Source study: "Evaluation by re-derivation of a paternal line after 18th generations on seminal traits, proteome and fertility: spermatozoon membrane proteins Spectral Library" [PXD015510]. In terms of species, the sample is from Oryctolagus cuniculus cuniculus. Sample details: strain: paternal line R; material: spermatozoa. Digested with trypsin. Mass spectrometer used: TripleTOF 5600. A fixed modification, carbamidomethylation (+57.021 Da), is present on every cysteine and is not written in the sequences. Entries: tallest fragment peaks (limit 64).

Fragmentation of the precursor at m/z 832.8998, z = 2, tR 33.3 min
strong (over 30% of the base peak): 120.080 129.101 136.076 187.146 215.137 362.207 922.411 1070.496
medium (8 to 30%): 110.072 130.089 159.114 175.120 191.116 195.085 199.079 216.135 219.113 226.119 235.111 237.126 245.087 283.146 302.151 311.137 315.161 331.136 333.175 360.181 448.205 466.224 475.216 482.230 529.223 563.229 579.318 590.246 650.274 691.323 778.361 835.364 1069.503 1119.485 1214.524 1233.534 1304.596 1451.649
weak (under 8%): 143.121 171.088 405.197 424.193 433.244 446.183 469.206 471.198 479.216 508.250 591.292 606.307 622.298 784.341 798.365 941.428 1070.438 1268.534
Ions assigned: 333.175 y3 | 448.205 y4 | 563.229 y5 | 691.323 y6 | 778.361 y7 | 835.364 y8 | 922.411 y9 | 215.137 b2 | 362.207 b3 | 433.244 b4 | 129.101 y1-H2O | 315.161 y3-H2O | 1214.524 y11-H2O | 187.146 a2 | 191.116 int(FA-CO) | 216.135 int(SK) | 219.113 int(FA) | 311.137 int(YF) | 469.206 int(AYFS) | 120.080 immonium F | 136.076 immonium Y
Best hit: TIFAYFSGSKDDEGK
Reliability: very likely
Modifications: none
Molecular formula: C75H109N17O26
Backbone bonds with an ion: 10 of 14
Protein match: Thioredoxin domain-containing protein 17 (TXNDC17, G1TBW1)